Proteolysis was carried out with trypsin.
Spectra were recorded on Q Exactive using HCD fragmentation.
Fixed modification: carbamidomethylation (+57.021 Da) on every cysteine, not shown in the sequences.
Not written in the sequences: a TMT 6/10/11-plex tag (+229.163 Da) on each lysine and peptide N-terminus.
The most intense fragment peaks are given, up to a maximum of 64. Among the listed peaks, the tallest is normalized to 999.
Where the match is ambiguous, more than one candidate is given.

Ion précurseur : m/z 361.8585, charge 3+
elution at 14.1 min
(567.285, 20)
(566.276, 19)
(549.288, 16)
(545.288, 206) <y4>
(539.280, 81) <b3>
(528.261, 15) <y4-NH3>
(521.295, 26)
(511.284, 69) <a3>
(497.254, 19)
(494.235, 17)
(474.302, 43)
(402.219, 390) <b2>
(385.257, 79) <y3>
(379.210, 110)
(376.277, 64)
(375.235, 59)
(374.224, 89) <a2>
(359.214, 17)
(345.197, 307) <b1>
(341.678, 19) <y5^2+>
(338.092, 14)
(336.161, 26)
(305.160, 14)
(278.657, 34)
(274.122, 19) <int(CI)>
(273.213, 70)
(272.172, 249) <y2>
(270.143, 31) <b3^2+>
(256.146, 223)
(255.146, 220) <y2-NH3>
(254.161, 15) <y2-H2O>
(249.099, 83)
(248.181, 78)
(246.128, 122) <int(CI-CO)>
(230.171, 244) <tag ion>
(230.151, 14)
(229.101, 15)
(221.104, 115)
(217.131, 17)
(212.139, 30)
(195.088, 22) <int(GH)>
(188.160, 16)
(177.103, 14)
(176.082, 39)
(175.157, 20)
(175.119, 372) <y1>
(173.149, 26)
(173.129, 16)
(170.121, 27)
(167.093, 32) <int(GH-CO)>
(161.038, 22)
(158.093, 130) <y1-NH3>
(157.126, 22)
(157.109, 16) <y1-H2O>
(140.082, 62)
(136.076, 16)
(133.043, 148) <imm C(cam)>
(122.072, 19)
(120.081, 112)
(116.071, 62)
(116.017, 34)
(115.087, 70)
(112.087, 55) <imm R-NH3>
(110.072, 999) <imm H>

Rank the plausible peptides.
1. N[Deamidated]GHCIPR 0.99